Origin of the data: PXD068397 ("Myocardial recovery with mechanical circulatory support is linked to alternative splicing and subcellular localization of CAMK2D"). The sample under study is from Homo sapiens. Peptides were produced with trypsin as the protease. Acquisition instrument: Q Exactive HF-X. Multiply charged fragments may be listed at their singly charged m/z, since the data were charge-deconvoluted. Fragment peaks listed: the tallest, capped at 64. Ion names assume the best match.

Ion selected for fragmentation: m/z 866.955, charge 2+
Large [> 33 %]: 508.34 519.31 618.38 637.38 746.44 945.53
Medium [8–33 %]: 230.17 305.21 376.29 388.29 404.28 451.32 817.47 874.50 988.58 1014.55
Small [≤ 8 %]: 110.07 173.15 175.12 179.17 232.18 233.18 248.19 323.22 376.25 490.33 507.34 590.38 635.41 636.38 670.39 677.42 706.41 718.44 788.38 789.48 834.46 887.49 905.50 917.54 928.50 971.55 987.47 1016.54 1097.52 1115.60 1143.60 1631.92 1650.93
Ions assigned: 451.32 (y_1 +K(+304.21)), 508.34 (y_2 +G), 637.38 (y_3 +E), 788.38 (y_4 +C(+47.98)), 987.47 (y_7 +AGA), 404.28 (b_1 +(+304.21)-V), 519.31 (b_2 +D), 618.38 (b_3 +V), 746.44 (b_4 +Q), 817.47 (b_5 +A), 874.50 (b_6 +G), 945.53 (b_7 +A), 490.33 (y_2-H2O), 1097.52 (y_8-H2O), 928.50 (b_7-NH3), 376.29 (a_1), 590.38 (a_3), 718.44 (a_4), 789.48 (a_5), 917.54 (a_7), 305.21 (cleaved tag)
Suggested sequence: (+304.21)-VDVQAGAC(+47.98)EGK(+304.21)
Chance of being right: 90%
Chemical formula: C59[13C]14H123N15[15N]4O26S | Calculated mass: 1731.8958 Da | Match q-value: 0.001 | Stretches of unproven order: none